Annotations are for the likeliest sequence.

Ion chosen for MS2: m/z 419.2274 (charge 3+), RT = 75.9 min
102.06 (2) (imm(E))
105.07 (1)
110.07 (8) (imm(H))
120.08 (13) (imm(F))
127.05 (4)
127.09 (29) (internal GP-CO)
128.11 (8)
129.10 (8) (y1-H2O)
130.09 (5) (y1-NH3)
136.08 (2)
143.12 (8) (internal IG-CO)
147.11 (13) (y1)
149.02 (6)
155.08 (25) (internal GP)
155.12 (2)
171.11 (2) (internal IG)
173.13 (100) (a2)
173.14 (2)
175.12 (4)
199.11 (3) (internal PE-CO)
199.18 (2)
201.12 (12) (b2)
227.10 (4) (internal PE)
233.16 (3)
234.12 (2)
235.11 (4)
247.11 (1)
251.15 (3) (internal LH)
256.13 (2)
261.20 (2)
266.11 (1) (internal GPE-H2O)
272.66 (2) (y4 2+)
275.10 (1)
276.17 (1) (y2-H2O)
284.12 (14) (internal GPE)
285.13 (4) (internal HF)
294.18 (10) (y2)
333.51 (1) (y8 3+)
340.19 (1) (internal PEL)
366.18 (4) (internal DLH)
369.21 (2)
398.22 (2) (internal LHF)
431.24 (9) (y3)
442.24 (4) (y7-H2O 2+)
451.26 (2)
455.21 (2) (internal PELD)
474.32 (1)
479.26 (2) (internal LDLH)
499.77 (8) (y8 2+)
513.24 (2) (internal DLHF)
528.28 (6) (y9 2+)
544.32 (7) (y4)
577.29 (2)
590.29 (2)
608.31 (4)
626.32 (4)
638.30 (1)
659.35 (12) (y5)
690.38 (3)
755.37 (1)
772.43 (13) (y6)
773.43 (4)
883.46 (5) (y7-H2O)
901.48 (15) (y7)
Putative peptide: SIGPELDLHFK
Match probability: 0.99
Modifications: none
Intensity explained: 83%
Backbone bonds with an ion: 9 of 10
Protein: NADH dehydrogenase [ubiquinone] iron-sulfur protein 1, mitochondrial (AXG93_2423s1290, A0A176VNQ2)
Position in protein: 515-525
Organism: Marchantia polymorpha
Order taken from the database: S1-I2

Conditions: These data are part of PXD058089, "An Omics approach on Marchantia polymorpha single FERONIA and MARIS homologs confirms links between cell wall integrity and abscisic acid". The sample was sourced from Marchantia polymorpha. Recorded for this sample: run type: fraction series; material: thallus with rhizoids; pooled conditions: Tak-1, Tak-2, Mpfer-1, Mpmri-1; extract: strong cation exchange fractionation; fraction: SCX fraction 8. Proteolytic enzyme: trypsin. Fragmentation was carried out by HCD, with Q Exactive Plus as the instrument.